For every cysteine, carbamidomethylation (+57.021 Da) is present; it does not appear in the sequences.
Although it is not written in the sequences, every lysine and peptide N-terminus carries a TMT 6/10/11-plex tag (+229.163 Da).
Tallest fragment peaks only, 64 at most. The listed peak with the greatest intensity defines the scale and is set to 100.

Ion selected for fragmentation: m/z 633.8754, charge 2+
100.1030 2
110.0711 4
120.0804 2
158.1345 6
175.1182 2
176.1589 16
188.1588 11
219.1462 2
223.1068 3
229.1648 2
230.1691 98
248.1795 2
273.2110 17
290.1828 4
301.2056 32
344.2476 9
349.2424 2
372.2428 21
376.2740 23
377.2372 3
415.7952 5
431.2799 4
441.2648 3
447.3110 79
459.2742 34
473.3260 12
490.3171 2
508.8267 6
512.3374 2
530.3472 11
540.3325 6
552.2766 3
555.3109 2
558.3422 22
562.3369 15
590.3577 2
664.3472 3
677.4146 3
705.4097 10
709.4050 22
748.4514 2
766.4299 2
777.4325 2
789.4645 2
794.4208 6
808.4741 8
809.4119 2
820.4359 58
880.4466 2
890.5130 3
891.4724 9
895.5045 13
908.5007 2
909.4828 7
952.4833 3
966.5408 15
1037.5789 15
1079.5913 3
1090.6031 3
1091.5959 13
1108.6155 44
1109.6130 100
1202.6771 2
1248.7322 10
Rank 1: AASVFDAK - 99%
Molecular formula: C52[13C]8H97N11[15N]2O16; Calculated mass: 1265.7385 Da; Precursor error: -1.8 ppm; Backbone bonds with an ion: 7 of 7; Taxon: Nematostella vectensis; Neutral mass: 1265.736 Da
Peak identities: {"120.0804": "imm F", "230.1691": "intact tag", "273.2110": "a1", "301.2056": "b1", "344.2476": "a2", "372.2428": "b2", "376.2740": "y1", "431.2799": "a3", "441.2648": "b3-18", "447.3110": "y2", "459.2742": "b3", "530.3472": "a4", "540.3325": "b4-18", "558.3422": "b4", "562.3369": "y3", "677.4146": "a5", "705.4097": "b5", "709.4050": "y4", "808.4741": "y5", "820.4359": "b6", "891.4724": "b7", "895.5045": "y6", "966.5408": "y7"}

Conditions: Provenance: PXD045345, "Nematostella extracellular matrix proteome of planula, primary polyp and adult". Organism: Nematostella vectensis. Protease used: trypsin. The instrument in this experiment was Q Exactive.